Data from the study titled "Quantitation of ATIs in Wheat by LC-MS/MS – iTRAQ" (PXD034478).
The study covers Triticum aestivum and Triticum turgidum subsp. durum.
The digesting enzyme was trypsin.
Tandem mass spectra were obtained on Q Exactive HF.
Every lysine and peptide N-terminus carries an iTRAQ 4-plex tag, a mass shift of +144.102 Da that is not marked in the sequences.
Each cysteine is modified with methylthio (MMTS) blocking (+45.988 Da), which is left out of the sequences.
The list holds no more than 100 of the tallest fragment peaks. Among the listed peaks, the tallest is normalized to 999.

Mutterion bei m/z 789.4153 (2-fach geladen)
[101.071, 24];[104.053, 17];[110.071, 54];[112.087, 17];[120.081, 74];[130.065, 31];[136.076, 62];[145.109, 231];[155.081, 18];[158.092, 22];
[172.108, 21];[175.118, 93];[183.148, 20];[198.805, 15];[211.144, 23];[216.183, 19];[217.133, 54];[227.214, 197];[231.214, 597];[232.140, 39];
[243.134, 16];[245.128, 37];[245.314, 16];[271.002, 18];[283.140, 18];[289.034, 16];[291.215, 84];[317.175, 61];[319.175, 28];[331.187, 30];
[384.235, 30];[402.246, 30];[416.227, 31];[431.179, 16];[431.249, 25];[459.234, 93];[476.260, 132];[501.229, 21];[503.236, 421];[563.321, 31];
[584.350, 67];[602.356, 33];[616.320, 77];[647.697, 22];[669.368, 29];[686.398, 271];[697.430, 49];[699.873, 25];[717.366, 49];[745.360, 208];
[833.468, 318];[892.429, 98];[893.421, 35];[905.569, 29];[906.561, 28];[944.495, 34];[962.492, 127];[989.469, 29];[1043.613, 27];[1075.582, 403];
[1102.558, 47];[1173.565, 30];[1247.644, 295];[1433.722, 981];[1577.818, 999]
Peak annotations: y1 +R 175.118; y2 +G 232.140; y4 +PF 476.260; y6 +PL 686.398; y7 +F 833.468; y8 +E 962.492; y9 +I 1075.582; y11 +GD 1247.644; b1 +W 331.187; b3 +GD 503.236; b4 +I 616.320; b5 +E 745.360; b6 +F 892.429; b7 +P 989.469; b8 +L 1102.558; y1-NH3 158.092; y4-NH3 459.234; y6-NH3 669.368; y8-H2O 944.495; a5 717.366; precursor 1577.818; internal PL-CO 183.148; internal PL 211.144; internal FP-CO 217.133; internal IE 243.134; internal FP 245.128; imm R-NH3 112.087; imm F 120.081; intact tag 145.109
Putative IDs:
1. WGDIEFPLPFGR, probability 99%
Modified residues: only the fixed ones; Monoisotopic mass: 1576.8160 Da; Error: +0.0 ppm; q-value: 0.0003; Precursor neutral mass: 1576.816 Da; Order not shown by the fragments: G2-D3, P9-F10